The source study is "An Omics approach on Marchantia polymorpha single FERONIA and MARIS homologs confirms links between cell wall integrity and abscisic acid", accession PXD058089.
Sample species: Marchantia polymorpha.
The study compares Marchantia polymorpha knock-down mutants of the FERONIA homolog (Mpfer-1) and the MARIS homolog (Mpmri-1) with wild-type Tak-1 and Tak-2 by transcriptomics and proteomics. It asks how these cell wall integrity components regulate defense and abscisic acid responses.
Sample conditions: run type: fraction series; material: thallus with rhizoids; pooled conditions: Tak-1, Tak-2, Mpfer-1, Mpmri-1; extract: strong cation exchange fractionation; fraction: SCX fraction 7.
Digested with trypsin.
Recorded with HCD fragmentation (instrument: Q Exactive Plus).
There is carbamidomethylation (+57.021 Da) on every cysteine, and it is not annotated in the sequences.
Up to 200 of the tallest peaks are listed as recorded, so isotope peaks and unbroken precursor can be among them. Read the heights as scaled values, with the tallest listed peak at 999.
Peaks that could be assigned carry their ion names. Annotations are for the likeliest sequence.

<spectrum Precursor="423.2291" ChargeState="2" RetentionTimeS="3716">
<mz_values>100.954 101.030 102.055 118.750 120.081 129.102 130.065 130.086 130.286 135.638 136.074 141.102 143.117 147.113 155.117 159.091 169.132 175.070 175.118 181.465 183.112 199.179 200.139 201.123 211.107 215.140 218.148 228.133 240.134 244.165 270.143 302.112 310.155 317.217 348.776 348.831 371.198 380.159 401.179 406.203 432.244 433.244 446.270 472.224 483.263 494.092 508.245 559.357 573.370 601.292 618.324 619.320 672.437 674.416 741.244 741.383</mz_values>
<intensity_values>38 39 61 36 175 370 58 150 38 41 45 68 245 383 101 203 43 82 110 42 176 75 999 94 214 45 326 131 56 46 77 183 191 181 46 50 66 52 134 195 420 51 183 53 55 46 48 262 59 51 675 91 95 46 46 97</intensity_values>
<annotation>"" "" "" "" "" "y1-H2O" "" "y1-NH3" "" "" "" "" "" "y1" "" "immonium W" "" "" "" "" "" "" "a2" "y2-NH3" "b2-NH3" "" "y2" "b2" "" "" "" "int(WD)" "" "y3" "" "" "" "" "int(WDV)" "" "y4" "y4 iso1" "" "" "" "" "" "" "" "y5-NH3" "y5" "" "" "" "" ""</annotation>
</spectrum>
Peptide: NLWDVAK - almost certain
Molecular formula: C39H60N10O11
Monoisotopic mass: 844.4443 Da
Error: -0.8 ppm
Explained intensity: 57%
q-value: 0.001
Protein: Uncharacterized protein (AXG93_4876s1000, A0A176WCE6)
Residues: 131-137
Organism: Marchantia polymorpha
Observed mass: 844.444 Da
Residues whose order the peaks leave open: N1-L2